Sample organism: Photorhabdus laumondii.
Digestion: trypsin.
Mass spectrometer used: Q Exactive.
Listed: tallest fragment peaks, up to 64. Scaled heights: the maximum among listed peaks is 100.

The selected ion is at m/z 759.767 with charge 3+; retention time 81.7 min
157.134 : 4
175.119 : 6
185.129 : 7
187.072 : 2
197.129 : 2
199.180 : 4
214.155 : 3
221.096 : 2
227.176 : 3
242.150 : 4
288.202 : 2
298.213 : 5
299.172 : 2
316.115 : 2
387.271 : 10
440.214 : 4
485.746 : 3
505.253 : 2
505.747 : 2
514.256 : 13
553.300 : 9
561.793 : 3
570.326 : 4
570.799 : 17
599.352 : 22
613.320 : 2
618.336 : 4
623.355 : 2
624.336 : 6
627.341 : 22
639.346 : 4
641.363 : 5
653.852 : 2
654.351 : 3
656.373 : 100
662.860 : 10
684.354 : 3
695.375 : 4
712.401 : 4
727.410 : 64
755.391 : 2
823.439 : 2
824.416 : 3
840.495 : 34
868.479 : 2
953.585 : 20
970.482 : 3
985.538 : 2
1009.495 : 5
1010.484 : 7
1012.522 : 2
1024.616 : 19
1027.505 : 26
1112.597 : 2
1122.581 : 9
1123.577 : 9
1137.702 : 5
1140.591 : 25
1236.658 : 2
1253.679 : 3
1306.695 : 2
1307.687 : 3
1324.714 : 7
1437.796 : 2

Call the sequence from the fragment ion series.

The precursor has m/z 759.767 and charge 3+, which gives a neutral mass of 2276.279 Da.

y ladder as read from the C-terminus, with water plus a proton (19.018) as the base:
y1 175.119: +156.101 = R
y2 288.202: +113.083 = L/I
y3 387.271: +99.069 = V
y5 599.352: +212.081 = a mass that would fit D + P
y6 656.373: +57.021 = G
y7 727.410: +71.037 = A
y8 840.495: +113.085 = L/I
y9 953.585: +113.090 = L/I
y10 1024.616: +71.031 = A
y11 1137.702: +113.086 = L/I
Spacing between the final y ion and MH+: 1139.58 = residues left unassigned

From a start of one proton (1.007), the b ions read from the N-terminal end:
b2 242.150: +241.143 = a mass that would fit L/I + Q
b(n) 570.326: +328.176 = residues left unassigned
b(n) 641.363: +71.037 = A
b(n) 712.401: +71.038 = A
b(n) 970.482: +258.081 = perhaps E + E
b(n) 1027.505: +57.023 = G
b(n) 1140.591: +113.086 = L/I
b(n) 1253.679: +113.088 = L/I
b(n) 1324.714: +71.035 = A
b(n) 1437.796: +113.082 = L/I

Result: <gap 241.143><gap 328.176>AA<gap 258.081>GLLALLAG<gap 212.081>VLR, incomplete where a mass is shown. I and L are not distinguished.

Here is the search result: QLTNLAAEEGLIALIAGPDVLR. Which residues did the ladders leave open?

QL accounts for the 241.143 gap (calc. 241.143).
TNL accounts for the 328.176 gap (calc. 328.175).
EE accounts for the 258.081 gap (calc. 258.085).
PD accounts for the 212.081 gap (calc. 212.080).
Peptide mass: 2276.274 Da (calculated).

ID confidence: almost certain, 99%
Ion assignments: 157.134 internal-LA-CO, 175.119 y1, 185.129 internal-LA, 187.072 internal-EG, 199.180 internal-LI-CO, 214.155 a2, 227.176 internal-LI, 242.150 b2, 288.202 y2, 298.213 internal-LIA, 299.172 internal-NLA, 316.115 internal-EEG, 387.271 y3, 440.214 b4-NH3, 553.300 b5-NH3, 570.326 b5, 599.352 y5, 623.355 b6-H2O, 624.336 b6-NH3, 639.346 y6-NH3, 641.363 b6, 656.373 y6, 695.375 b7-NH3, 712.401 b7, 727.410 y7, 823.439 b8-H2O, 824.416 b8-NH3, 840.495 y8, 953.585 y9, 970.482 b9, 1009.495 b10-H2O, 1010.484 b10-NH3, 1024.616 y10, 1027.505 b10, 1112.597 a11, 1122.581 b11-H2O, 1123.577 b11-H2O iso1, 1137.702 y11, 1140.591 b11, 1236.658 b12-NH3, 1253.679 b12, 1306.695 b13-H2O, 1307.687 b13-NH3, 1324.714 b13, 1437.796 b14